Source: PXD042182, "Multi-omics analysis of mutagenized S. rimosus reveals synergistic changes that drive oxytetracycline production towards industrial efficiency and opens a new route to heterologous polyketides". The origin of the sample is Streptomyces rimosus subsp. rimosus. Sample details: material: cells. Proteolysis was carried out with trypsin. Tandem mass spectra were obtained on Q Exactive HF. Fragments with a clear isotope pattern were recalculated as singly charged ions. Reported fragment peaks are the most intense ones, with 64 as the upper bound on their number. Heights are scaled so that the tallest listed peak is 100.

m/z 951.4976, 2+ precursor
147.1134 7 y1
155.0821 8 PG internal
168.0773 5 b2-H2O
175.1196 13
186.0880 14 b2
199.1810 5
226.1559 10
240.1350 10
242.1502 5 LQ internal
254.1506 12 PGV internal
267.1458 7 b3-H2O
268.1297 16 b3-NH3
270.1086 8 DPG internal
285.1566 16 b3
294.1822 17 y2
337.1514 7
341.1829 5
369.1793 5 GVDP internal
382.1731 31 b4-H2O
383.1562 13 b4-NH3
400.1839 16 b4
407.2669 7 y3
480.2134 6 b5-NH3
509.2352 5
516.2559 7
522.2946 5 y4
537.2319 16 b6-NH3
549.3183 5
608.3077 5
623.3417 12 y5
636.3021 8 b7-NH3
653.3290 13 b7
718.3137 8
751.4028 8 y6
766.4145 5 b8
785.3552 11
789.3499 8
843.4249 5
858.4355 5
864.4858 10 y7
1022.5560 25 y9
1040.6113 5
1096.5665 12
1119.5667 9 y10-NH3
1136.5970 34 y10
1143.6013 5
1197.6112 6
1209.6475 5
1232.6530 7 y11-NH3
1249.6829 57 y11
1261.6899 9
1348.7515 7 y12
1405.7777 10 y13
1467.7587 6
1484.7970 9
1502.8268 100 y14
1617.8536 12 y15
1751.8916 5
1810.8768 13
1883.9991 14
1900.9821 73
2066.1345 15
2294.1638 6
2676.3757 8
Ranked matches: {"QGVDPGVLNGTLQTDIFK": "almost certain"}
Mods: none
Share of listed intensity explained: 64%
Cleavages seen: 15 of 17
Source protein: Methylmalonyl-CoA mutase (scpA2, A0ABY3YYR0)
Protein positions: 176-193
Protein's organism: Streptomyces rimosus
Precursor neutral mass: 1900.981 Da